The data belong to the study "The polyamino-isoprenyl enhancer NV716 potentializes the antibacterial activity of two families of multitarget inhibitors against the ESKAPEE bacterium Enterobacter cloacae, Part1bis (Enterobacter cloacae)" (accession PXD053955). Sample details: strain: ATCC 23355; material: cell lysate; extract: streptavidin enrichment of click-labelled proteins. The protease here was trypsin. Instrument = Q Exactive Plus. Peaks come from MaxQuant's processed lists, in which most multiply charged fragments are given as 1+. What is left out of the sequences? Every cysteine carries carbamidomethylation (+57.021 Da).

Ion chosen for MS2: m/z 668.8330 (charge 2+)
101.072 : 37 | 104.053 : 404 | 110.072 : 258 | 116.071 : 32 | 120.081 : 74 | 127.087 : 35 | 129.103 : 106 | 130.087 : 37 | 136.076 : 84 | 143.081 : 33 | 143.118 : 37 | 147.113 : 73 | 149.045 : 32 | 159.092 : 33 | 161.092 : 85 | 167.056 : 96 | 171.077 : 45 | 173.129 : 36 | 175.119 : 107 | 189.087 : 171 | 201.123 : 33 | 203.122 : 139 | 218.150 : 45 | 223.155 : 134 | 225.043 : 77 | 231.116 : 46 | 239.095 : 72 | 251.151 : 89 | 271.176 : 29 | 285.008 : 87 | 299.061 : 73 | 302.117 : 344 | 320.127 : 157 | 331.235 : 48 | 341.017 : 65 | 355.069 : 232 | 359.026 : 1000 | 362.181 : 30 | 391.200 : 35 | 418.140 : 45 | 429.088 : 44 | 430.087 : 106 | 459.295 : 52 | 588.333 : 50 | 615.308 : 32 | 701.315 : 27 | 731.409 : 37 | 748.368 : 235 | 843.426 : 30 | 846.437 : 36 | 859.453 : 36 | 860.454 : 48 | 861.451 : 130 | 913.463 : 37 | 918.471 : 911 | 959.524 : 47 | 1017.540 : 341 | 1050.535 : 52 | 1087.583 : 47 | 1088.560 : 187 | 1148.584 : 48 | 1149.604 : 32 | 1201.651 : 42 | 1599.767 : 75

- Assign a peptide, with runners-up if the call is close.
  TSMVGLCEQLAK, probability 99%

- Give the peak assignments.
  918.471 y8
104.053 immonium M
302.117 b3-H2O
1017.540 y9
748.368 y6
189.087 b2
320.127 b3
203.122 internal MV-CO
861.451 y7
129.103 y1-H2O
161.092 a2
147.113 y1
459.295 y4
588.333 y5
331.235 y3
1148.584 y10
231.116 internal MV
418.140 internal CEQ
218.150 y2
171.077 b2-H2O
130.087 y1-NH3
101.072 immonium Q
201.123 y2-NH3

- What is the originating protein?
  Ribosomal protein uS12 methylthiotransferase RimO (rimO, A0AAW6NQH1), residues 217 to 228.

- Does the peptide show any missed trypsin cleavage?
  No site was missed.

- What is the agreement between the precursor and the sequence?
  Calculation gives m/z 668.8336, hence an error of -0.9 ppm.